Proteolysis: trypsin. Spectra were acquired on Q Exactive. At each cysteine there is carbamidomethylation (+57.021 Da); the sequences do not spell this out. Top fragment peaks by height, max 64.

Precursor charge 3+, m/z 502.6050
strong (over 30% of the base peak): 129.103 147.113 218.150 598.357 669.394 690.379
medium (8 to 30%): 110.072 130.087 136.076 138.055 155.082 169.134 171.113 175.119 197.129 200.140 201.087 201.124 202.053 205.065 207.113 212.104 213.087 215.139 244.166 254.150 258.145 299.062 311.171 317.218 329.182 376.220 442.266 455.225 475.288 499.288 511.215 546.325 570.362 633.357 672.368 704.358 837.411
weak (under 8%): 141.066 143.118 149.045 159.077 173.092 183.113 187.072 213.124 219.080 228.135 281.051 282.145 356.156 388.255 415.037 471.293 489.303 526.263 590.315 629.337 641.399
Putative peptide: KAEIGVAM(+15.99)GSGTAVAK - 99%
Modified residues: oxidation on M8 | Elemental formula: C63H112N18O22S | Precursor mass error: +0.8 ppm | Matched intensity: 70% | Bond coverage: 14 of 15 | Order not shown by the fragments: K1-A2
Assignments:
- y1, 147.113
- y2, 218.150
- y3, 317.218
- y4, 388.255
- y5, 489.303
- y6, 546.325
- y7, 633.357
- y8, 690.379
- y9, 837.411
- b2, 200.140
- b3, 329.182
- b4, 442.266
- b5, 499.288
- b6, 598.357
- b7, 669.394
- y1-H2O, 129.103
- y1-NH3, 130.087
- y2-NH3, 201.124
- y5-H2O, 471.293
- y8-H2O, 672.368
- b2-NH3, 183.113
- b3-H2O, 311.171
- b4-NH3^2+, 213.124
- a6, 570.362
- a7, 641.399
- GT-H2O internal, 141.066
- IG-CO internal, 143.118
- TA-H2O internal, 155.082
- GT internal, 159.077
- IG internal, 171.113
- TA internal, 173.092
- AE internal, 201.087
- M(+15.99)G internal, 205.065
- AM(+15.99) internal, 219.080
- GVA internal, 228.135